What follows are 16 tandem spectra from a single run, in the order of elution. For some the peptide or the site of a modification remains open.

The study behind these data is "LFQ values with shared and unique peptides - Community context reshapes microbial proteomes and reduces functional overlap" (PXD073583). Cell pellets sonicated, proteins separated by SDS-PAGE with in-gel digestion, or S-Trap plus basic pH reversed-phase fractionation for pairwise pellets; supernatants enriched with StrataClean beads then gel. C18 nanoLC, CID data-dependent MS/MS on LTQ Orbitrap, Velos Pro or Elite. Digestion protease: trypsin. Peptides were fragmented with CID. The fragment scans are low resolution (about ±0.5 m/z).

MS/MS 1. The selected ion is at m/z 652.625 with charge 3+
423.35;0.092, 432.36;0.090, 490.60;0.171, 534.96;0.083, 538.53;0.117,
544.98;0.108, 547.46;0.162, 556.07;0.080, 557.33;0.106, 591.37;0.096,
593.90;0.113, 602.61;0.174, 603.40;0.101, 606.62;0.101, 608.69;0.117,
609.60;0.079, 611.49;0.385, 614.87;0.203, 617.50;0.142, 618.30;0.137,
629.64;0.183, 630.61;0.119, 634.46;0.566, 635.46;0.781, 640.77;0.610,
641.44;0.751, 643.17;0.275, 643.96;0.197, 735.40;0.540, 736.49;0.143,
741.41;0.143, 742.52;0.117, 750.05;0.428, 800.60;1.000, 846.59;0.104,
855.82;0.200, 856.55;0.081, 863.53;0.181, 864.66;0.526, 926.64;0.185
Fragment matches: none made
First choice: unassigned

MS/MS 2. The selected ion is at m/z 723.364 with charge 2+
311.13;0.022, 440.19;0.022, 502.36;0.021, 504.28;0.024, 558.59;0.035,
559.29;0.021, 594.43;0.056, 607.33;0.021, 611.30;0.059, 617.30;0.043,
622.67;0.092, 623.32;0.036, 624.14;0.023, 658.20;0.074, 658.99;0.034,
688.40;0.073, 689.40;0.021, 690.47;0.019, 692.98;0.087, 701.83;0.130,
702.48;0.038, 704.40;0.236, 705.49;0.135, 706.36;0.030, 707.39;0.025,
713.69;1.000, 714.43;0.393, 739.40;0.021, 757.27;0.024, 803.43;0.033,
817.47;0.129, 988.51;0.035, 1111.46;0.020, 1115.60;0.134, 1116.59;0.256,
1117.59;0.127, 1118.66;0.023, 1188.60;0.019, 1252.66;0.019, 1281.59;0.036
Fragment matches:
- parent-H2O++, 714.43
- y7+, 704.40
- y7+ isotope, 705.49
- y8+, 817.47
- y10+, 1117.59
- b5-H2O+, 611.30
- y6+, 617.30
- b12-H2O+, 1281.59
- y9+, 988.51
- y10+ isotope, 1118.66
- b4-H2O+, 440.19
- b3-H2O+, 311.13
- y10++, 559.29
- y5+, 502.36
- b10-H2O+, 1111.46
- y11+, 1188.60
First choice: EQAEK(+43.01)LSDNAAVK (very likely)
Modifications: carbamylation on K5

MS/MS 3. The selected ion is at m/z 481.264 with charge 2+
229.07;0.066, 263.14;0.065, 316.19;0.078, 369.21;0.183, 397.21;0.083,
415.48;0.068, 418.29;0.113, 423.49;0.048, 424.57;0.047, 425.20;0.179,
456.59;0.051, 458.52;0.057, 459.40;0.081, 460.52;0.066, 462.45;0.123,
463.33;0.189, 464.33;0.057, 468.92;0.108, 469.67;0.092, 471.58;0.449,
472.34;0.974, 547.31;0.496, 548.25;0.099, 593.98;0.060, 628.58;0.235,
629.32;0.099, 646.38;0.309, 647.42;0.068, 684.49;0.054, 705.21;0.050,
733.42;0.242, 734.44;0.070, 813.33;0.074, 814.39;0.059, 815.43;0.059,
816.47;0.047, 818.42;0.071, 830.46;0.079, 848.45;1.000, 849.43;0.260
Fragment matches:
- y8+, 848.45
- parent-H2O++, 472.34
- y5+, 547.31
- y6+, 646.38
- y8+ isotope, 849.43
- y7+, 733.42
- y8++, 425.20
- y4+, 418.29
- y6-NH3+, 629.32
- y5+ isotope, 548.25
- b4-H2O+, 397.21
- y8-H2O+, 830.46
- b3+, 316.19
- y7+ isotope, 734.44
- y6+ isotope, 647.42
- b2+, 229.07
- b8+, 815.43
First choice: IN(+0.98)SVESAIK (near certain)
Modifications: deamidation on N2

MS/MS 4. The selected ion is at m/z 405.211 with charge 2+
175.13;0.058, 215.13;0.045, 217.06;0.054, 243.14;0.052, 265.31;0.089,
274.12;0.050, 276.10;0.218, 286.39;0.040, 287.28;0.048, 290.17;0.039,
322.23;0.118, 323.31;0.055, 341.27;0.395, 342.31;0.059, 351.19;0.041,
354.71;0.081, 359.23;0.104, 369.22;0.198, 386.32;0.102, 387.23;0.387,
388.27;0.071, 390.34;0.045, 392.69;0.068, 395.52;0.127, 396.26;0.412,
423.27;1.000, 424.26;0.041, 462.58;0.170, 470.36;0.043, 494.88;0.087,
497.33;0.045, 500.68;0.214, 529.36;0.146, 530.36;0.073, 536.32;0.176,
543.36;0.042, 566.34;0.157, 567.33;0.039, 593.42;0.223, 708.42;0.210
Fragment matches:
- y3+, 423.27
- parent-H2O++, 396.26
- b4+, 387.23
- y5+, 593.42
- y6+, 708.42
- b4-H2O+, 369.22
- y4+, 536.32
- y2+, 322.23
- a4+, 359.23
- y6++, 354.71
- b4+ isotope, 388.27
- y1+, 175.13
- b2+, 217.06
- b3+, 274.12
- b5-H2O+, 470.36
- y3+ isotope, 424.26
First choice: TN(+0.98)GITFR (near certain)
Modifications: deamidation on N2

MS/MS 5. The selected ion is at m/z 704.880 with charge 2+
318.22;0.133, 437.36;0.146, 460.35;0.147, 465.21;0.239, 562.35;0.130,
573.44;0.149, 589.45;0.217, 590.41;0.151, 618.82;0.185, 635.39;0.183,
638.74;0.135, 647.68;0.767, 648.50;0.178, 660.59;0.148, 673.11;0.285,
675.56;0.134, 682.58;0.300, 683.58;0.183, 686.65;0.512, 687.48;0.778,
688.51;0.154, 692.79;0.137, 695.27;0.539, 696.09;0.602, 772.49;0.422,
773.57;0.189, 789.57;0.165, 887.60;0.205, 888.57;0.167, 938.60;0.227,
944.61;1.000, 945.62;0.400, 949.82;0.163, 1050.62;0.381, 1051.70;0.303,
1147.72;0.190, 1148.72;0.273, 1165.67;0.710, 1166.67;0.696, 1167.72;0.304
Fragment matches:
- y11++, 647.68
- y10+, 1165.67
- parent-H2O++, 695.27
- y7+, 772.49
- y9+, 1050.62
- y9+ isotope, 1051.70
- y10-NH3+, 1148.72
- y8+, 887.60
- b10+, 1147.72
- y7+ isotope, 773.57
- b5+, 635.39
- y5+, 573.44
- y4+, 460.35
First choice: IKDYDAQIAELK isolated at M+2 (near certain)
Modifications: none

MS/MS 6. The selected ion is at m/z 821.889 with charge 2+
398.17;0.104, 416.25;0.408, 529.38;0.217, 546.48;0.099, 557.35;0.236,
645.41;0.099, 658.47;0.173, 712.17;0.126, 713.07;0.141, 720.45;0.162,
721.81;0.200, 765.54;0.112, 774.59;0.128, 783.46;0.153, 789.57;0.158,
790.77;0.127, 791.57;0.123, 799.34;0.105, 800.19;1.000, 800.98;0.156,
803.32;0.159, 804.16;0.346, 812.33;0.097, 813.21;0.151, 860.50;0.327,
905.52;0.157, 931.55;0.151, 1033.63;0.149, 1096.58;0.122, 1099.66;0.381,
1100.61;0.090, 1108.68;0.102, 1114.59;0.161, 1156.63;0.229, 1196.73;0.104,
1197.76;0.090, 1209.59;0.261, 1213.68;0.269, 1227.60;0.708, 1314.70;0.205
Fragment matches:
- b13+, 1227.60
- y4+, 416.25
- y11+, 1099.66
- y8+, 860.50
- y13+, 1213.68
- b13-H2O+, 1209.59
- y12+, 1156.63
- y5+, 529.38
- y14+, 1314.70
- y6+, 658.47
- b12+, 1114.59
- y7+, 789.57
- b9+, 783.46
- y9+, 931.55
- parent-H2O++, 813.21
- y15-H2O++, 713.07
- b12-H2O+, 1096.58
- y11+ isotope, 1100.61
First choice: AEQTGGPAAAMELPN(+0.98)GK (very likely)
Modifications: deamidation on N15

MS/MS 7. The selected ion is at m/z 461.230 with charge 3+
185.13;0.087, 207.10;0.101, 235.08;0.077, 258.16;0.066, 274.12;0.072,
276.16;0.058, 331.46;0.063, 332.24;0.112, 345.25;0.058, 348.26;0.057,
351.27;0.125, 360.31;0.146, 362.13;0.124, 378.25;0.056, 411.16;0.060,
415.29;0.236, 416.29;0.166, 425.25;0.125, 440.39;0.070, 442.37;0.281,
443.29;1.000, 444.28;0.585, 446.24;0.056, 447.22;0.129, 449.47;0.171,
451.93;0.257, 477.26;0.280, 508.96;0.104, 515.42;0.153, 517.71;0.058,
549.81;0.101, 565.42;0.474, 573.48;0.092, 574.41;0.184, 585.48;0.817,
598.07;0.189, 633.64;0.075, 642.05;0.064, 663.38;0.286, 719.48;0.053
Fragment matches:
- y11-H2O++, 565.42
- y6+, 663.38
- y5+, 477.26
- y11++, 574.41
- b7++, 360.31
- b4+, 447.22
- b7-H2O++, 351.27
- y4+, 362.13
- y10-H2O++, 508.96
- a2+, 207.10
- b2+, 235.08
- y8++, 411.16
- y10++, 517.71
- y4-NH3+, 345.25
- b3+, 348.26
- b7+, 719.48
First choice: AYLVNTGWN(+0.98)GTGK (near certain)
Modifications: deamidation on N9

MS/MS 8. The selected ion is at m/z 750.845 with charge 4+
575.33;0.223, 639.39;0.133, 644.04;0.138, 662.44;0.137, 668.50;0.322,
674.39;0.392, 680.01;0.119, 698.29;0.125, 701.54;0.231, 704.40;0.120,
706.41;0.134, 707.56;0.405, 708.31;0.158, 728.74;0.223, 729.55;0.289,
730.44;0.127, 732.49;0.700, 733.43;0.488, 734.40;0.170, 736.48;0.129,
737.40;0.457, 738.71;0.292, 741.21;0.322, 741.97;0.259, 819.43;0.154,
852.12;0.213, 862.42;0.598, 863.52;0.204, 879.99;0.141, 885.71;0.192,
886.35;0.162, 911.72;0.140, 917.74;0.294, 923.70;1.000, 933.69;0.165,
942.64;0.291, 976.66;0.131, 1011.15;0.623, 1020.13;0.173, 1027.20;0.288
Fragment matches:
- b27+++, 923.70
- b20-H2O++, 1011.15
- y8+, 862.42
- b8-H2O+, 737.40
- y5+, 575.33
- y8+ isotope, 863.52
- b20++, 1020.13
- b19++, 976.66
First choice: AESGDVPVYHHTGAVEQSSSVDGDETLGR isolated at M+1 (toss-up)

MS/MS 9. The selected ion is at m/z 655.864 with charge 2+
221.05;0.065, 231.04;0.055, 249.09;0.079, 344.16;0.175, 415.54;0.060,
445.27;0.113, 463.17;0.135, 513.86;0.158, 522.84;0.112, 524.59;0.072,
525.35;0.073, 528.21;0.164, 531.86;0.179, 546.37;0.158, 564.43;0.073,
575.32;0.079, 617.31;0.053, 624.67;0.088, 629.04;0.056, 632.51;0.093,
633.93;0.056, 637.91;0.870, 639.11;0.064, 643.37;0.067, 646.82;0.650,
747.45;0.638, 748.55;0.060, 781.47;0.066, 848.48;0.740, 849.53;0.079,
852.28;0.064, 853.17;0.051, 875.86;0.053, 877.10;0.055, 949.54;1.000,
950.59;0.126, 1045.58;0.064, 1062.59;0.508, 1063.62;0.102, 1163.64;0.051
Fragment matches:
- y9+, 949.54
- y8+, 848.48
- parent-H2O++, 646.82
- y7+, 747.45
- y10+, 1062.59
- y10++, 531.86
- b3-H2O+ or y3-NH3+, 344.16
- b5-H2O+, 546.37
- b4+, 463.17
- b4-H2O+, 445.27
- y10-H2O++, 522.84
- y6+, 632.51
- b2+, 249.09
- y8+ isotope, 849.53
- y5+, 575.32
- b5+, 564.43
- a2+, 221.05
- y7+ isotope, 748.55
- y11+, 1163.64
First choice: FTITTN(+0.98)GTLLTK (near certain)
Modifications: deamidation on N6

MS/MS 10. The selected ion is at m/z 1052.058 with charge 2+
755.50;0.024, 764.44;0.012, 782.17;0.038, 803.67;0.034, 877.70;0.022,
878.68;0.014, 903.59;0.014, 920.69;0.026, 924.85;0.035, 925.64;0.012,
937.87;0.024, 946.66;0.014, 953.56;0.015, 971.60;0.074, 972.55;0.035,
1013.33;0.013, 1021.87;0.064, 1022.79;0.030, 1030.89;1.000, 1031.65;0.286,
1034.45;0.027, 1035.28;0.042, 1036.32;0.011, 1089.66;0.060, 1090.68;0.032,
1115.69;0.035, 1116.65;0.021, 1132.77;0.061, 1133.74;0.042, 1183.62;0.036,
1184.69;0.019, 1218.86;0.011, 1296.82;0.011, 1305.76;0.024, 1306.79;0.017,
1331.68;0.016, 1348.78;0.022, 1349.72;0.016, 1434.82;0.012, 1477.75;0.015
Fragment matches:
- b9+, 971.60
- y9+, 1132.77
- y9+ isotope, 1133.74
- b11+, 1183.62
- b9+ isotope, 972.55
- y9-NH3+, 1115.69
- y13++, 803.67
- y7+, 920.69
- b7+, 755.50
- y11+, 1348.78
- y9-NH3+ isotope, 1116.65
- b11+ isotope, 1184.69
- y11+ isotope, 1349.72
First choice: VIGLDKESEPDIYNAIK(+43.01)R (long shot)

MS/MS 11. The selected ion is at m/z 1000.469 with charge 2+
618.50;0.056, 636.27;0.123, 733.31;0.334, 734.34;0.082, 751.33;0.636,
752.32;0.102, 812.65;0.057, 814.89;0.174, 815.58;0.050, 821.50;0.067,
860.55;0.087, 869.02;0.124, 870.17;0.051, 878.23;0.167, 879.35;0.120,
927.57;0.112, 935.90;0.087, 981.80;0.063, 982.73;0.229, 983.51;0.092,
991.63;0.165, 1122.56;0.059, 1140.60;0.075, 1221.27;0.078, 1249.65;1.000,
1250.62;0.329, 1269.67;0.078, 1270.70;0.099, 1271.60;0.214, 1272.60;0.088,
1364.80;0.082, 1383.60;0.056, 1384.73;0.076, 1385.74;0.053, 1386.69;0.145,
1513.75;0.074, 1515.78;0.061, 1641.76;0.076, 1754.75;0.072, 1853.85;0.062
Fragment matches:
- y11+, 1249.65
- b6+, 751.33
- b6-H2O+, 733.31
- y11+ isotope, 1250.62
- y14++, 814.89
- parent-H2O++, 991.63
- b5+, 636.27
- b6+ isotope, 752.32
- y8+, 860.55
- y16++, 935.90
- y12+, 1364.80
- b6-H2O+ isotope, 734.34
- b14+, 1641.76
- b9+, 1140.60
- b13+, 1513.75
- b15+, 1754.75
- b16+, 1853.85
- y13+, 1515.78
- b9-H2O+, 1122.56
- b5-H2O+, 618.50
First choice: EIELEDPYENMGAQLVK with a sodium ion in place of a proton (+21.982 Da); the site is not settled (very likely)

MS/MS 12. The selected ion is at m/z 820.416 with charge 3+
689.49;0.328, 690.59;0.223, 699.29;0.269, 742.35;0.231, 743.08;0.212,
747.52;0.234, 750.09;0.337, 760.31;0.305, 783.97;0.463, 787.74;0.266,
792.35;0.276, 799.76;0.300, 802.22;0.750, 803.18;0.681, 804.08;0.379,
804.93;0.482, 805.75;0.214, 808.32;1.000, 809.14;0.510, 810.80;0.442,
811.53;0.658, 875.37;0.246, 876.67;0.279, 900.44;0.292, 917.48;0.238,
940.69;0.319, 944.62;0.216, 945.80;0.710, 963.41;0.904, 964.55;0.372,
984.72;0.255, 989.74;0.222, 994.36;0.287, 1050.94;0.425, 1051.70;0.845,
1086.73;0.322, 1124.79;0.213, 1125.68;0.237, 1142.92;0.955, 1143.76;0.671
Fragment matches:
- y8+, 963.41
- y8+ isotope, 964.55
- b22++, 1086.73
- b10+, 940.69
- y14++, 760.31
- b19++, 900.44
- y7+, 876.67
- b20-H2O++, 984.72
- y17++, 917.48
- y6+, 747.52
First choice: VVVTGIGTVNPTGN(+0.98)SVSESWDAIR (likely) / VVVTGIGTVN(+0.98)PTGNSVSESWDAIR (long shot)
The peaks do not settle the modification site.

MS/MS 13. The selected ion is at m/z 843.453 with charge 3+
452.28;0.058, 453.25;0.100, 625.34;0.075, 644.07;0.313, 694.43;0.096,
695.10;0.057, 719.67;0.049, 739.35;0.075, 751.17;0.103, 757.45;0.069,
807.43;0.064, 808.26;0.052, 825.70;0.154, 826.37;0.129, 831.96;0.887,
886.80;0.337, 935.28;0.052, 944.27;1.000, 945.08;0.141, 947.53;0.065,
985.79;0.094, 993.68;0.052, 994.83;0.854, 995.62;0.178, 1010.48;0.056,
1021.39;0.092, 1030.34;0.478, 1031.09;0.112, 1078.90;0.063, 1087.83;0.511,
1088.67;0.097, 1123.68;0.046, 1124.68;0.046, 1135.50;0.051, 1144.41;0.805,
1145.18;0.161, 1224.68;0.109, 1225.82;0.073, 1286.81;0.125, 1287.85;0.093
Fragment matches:
- y17++, 944.27
- y18++, 994.83
- y21++, 1144.41
- y20++, 1087.83
- y19++, 1030.34
- y16++, 886.80
- y11++, 644.07
- b16-H2O++ or b16-NH3++, 826.37
- y11+, 1286.81
- b12-H2O+, 1224.68
- y13++, 751.17
- b4-NH3+, 453.25
- y12++, 694.43
- y18-H2O++, 985.79
- y11+ isotope, 1287.85
- y19-H2O++ or y19-NH3++, 1021.39
- b6-NH3+, 625.34
- b7-H2O+, 739.35
- b12-H2O+ isotope, 1225.82
- b7+, 757.45
- y8+, 947.53
- y14++, 807.43
- b4-H2O+, 452.28
- b10-H2O+, 1010.48
- b11-H2O+, 1123.68
First choice: QILDATN(+0.98)GTLLTPEISEDTIVKR (very likely)
Modifications: deamidation on N7

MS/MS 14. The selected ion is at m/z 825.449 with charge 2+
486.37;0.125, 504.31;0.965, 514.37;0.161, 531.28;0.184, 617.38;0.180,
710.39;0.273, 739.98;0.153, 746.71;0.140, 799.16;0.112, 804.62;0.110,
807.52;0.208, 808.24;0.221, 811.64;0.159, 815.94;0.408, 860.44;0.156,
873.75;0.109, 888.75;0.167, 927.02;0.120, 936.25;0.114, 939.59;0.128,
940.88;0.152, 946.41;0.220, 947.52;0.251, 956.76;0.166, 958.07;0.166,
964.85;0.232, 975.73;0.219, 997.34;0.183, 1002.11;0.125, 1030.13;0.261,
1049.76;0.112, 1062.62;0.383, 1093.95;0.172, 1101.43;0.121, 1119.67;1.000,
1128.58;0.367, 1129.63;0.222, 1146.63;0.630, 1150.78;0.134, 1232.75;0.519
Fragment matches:
- y11+, 1119.67
- y4+, 504.31
- b12+, 1146.63
- y12+, 1232.75
- y10+, 1062.62
- b12-H2O+, 1128.58
- y9+, 975.73
- b5+, 531.28
- y5+, 617.38
- b5-NH3+, 514.37
- y8+, 860.44
- y4-H2O+, 486.37
First choice: FGNVLGSN(+0.98)GSVIPLFK (very likely)
Modifications: deamidation on N8

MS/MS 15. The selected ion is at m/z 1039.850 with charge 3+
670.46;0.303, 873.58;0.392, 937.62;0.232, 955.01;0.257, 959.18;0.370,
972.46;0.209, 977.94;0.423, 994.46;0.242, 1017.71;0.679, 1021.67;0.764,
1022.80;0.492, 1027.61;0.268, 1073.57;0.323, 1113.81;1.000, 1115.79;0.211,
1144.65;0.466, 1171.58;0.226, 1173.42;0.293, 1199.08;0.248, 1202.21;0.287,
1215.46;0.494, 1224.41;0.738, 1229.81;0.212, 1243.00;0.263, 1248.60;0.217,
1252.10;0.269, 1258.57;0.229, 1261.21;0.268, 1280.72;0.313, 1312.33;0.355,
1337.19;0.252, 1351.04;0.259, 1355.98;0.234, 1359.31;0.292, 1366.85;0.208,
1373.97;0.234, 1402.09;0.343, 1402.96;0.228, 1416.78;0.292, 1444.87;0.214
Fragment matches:
- b24-H2O++, 1113.81
- y24++, 1224.41
- y10+, 1144.65
- y7+, 873.58
- b27++, 1312.33
- y9+, 1073.57
- y25++, 1280.72
- b7+, 670.46
- b25++, 1173.42
- b28++, 1355.98
- b20++, 937.62
- y8+, 972.46
First choice: DGIISALPVEVGSYVASAGSVATVTDYSEMK isolated at M+1 (very likely)
Modifications: none

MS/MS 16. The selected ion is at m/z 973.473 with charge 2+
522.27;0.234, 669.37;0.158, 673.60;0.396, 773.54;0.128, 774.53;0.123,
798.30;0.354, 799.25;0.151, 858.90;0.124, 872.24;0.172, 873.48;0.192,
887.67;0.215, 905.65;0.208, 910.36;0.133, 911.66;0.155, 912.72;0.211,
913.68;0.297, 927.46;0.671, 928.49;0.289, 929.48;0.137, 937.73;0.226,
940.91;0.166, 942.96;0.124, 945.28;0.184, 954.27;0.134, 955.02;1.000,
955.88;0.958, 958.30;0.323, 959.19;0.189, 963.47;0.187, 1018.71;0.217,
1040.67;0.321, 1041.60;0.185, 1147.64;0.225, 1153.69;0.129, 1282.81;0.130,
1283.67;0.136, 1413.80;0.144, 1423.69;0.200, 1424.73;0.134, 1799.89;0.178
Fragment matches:
- y7+, 927.46
- y6+, 798.30
- y8+, 1040.67
- y7+ isotope, 928.49
- y4+, 522.27
- b10+, 1147.64
- b9+, 1018.71
- b8-H2O+, 887.67
- b8+, 905.65
- b12+, 1423.69
- y8+ isotope, 1041.60
- y5+, 669.37
- y6+ isotope, 799.25
- y11+, 1413.80
- b12+ isotope, 1424.73
- y7-NH3+, 910.36
- y10+, 1282.81
- y9+, 1153.69
First choice: SLFLAMELIEEFDMEK isolated at M+1 (near certain)
Modifications: none